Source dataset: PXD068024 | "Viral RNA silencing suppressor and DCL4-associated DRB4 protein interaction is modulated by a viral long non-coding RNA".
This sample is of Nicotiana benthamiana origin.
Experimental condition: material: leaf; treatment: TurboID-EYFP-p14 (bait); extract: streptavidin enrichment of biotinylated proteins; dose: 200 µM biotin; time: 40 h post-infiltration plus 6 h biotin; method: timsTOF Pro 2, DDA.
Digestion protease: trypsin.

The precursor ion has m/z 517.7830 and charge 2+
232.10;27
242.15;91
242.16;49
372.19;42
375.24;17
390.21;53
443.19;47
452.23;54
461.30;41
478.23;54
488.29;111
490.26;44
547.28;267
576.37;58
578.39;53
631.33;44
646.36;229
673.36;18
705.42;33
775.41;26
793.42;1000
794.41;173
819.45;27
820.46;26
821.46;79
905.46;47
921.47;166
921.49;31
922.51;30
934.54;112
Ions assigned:
- y3, 375.24
- y4, 490.26
- y5, 547.28
- y6, 646.36
- y7, 793.42
- y8, 921.47
- b4, 488.29
- y7-H2O, 775.41
- y8-H2O²⁺, 452.23
- b3-NH3, 372.19
Proposed peptides:
  LQFVGDSLR (0.99)
Modifications: none
Calculated mass: 1033.5556 Da
Mass error: -4.1 ppm